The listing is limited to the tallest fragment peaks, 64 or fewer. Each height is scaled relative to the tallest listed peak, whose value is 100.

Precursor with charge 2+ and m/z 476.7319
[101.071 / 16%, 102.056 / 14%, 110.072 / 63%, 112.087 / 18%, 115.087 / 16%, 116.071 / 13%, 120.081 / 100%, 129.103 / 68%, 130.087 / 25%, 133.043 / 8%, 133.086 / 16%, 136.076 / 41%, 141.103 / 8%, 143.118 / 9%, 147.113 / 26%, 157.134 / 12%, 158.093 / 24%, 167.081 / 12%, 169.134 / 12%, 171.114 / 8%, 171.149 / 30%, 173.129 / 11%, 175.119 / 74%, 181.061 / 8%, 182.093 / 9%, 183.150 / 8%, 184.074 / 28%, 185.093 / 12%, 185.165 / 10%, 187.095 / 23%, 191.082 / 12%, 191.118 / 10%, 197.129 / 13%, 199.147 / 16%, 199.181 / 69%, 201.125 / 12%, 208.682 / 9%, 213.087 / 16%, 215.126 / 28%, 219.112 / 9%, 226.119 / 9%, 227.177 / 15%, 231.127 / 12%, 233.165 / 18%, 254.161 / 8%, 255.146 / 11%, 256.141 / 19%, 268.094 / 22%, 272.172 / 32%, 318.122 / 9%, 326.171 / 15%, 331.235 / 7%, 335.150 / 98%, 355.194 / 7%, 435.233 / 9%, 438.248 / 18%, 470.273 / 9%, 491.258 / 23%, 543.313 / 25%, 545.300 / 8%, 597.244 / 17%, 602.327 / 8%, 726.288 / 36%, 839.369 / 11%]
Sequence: LLEFDC(cam)R [99%]
Monoisotopic mass: 951.4484 Da
Cleavages seen: 5 of 6
Taxon: Neurospora crassa
Measured neutral mass: 951.449 Da
Residues whose order the peaks leave open: F4-D5
Fragment annotation:
[101.071 / 16% = none, 102.056 / 14% = imm. E, 110.072 / 63% = none, 112.087 / 18% = imm. R-NH3, 115.087 / 16% = none, 116.071 / 13% = none, 120.081 / 100% = imm. F, 129.103 / 68% = none, 130.087 / 25% = none, 133.043 / 8% = imm. C(cam), 133.086 / 16% = none, 136.076 / 41% = none, 141.103 / 8% = none, 143.118 / 9% = none, 147.113 / 26% = none, 157.134 / 12% = none, 158.093 / 24% = y1-NH3+, 167.081 / 12% = none, 169.134 / 12% = none, 171.114 / 8% = none, 171.149 / 30% = none, 173.129 / 11% = none, 175.119 / 74% = y1+, 181.061 / 8% = none, 182.093 / 9% = none, 183.150 / 8% = none, 184.074 / 28% = none, 185.093 / 12% = none, 185.165 / 10% = none, 187.095 / 23% = none, 191.082 / 12% = none, 191.118 / 10% = none, 197.129 / 13% = none, 199.147 / 16% = none, 199.181 / 69% = a2+, 201.125 / 12% = none, 208.682 / 9% = none, 213.087 / 16% = none, 215.126 / 28% = none, 219.112 / 9% = none, 226.119 / 9% = none, 227.177 / 15% = b2+, 231.127 / 12% = none, 233.165 / 18% = none, 254.161 / 8% = none, 255.146 / 11% = none, 256.141 / 19% = none, 268.094 / 22% = none, 272.172 / 32% = none, 318.122 / 9% = y2-NH3+, 326.171 / 15% = none, 331.235 / 7% = none, 335.150 / 98% = y2+, 355.194 / 7% = none, 435.233 / 9% = none, 438.248 / 18% = none, 470.273 / 9% = none, 491.258 / 23% = none, 543.313 / 25% = none, 545.300 / 8% = none, 597.244 / 17% = y4+, 602.327 / 8% = none, 726.288 / 36% = y5+, 839.369 / 11% = y6+]

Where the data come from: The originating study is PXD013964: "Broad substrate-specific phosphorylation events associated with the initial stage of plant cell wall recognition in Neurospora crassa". The sample originates from Neurospora crassa. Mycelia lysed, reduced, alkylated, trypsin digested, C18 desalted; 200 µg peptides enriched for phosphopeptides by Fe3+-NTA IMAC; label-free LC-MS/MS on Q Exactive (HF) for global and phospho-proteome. Proteins were cut into peptides with trypsin.